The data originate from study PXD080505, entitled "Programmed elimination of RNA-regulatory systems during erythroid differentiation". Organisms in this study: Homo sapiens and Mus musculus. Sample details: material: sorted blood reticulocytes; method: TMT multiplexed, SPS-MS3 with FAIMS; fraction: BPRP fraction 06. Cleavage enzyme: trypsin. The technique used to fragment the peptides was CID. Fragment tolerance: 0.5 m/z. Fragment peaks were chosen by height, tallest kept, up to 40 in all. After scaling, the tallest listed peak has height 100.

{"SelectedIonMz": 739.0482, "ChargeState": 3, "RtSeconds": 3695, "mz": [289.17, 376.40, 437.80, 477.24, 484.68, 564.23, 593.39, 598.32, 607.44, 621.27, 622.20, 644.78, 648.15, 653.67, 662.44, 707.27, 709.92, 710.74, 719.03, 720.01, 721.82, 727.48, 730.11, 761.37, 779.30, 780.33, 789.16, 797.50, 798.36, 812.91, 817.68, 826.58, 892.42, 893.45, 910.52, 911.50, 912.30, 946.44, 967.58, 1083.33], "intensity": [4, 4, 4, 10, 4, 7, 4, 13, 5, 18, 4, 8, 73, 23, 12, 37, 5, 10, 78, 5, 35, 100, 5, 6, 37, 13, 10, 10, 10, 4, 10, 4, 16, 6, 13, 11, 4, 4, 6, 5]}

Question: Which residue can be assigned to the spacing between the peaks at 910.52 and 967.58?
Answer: Observed difference: 57.06. Matching residue: glycine (G). Residue mass: 57.02.

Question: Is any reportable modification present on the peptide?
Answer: Yes. On the peptide: a TMT 6/10/11-plex tag on the N-terminus.

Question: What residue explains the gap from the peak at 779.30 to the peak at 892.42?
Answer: A gap of 113.12 fits leucine or isoleucine (L/I), residue mass 113.08.

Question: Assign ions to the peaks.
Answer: 289.17 = y2, 477.24 = y4, 564.23 = y5, 621.27 = y6, 779.30 = y8, 892.42 = y9, 593.39 = b3, 797.50 = b5, 910.52 = b6, 967.58 = b7, 598.32 = b10^2, 662.44 = b11^2, 719.03 = b12^2, 826.58 = b15^2, 761.37 = y8-H2O, 789.16 = b14-H2O^2, 817.68 = b15-H2O^2, 653.67 = y14^2 or b11-H2O^2, 622.20 = y6 iso1, 780.33 = y8 iso1, 893.45 = y9 iso1

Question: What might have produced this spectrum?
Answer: [TMT6plex]-IYSFGLGGNGQLGTGSTSNR (confidence 99%)

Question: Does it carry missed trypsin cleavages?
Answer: Count: 0.

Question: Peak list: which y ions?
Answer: y2, y4, y5, y6, y8 and y9.

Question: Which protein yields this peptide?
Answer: Probable E3 ubiquitin-protein ligase HERC4 (HERC4, Q5GLZ8, Homo sapiens), residues 316 to 335; number of other genes with the same peptide: 1.

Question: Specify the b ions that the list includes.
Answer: b3, b5, b6, b7, b10, b11, b12 and b15.